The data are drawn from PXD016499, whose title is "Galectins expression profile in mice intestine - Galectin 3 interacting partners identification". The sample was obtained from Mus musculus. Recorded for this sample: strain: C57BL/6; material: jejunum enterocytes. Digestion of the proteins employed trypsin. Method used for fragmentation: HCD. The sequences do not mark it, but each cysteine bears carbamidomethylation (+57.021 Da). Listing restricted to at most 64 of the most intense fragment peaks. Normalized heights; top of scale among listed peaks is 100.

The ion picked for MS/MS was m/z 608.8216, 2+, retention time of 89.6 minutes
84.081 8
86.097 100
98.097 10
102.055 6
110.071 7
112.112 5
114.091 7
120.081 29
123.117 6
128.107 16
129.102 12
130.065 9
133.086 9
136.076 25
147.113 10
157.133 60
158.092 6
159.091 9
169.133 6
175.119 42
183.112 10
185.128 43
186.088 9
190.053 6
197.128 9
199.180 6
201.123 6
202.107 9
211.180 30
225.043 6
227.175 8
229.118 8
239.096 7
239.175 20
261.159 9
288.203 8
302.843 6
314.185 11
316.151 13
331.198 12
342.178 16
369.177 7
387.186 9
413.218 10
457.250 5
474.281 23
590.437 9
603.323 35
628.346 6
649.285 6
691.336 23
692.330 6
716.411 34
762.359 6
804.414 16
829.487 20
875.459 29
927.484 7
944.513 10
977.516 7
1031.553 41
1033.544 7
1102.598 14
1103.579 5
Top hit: (ac)-IWALGGVTSDR
Reliability: 0.85
Monoisotopic mass: 1215.6248 Da; Cleavages seen: 5 of 10; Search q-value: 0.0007; Source protein: Calcium-activated chloride channel regulator 1 (Clca1, Q9D7Z6); Residues: 676-686; Measured neutral mass: 1215.629 Da; Order not shown by the fragments: I1-W2, G5-S9
Assigned peaks:
* 86.097 = imm. L/I
* 128.107 = a1
* 158.092 = y1-17
* 159.091 = imm. W
* 175.119 = y1
* 314.185 = a2
* 342.178 = b2
* 413.218 = b3
* 691.336 = y7
* 804.414 = y8
* 875.459 = y9
* 927.484 = b9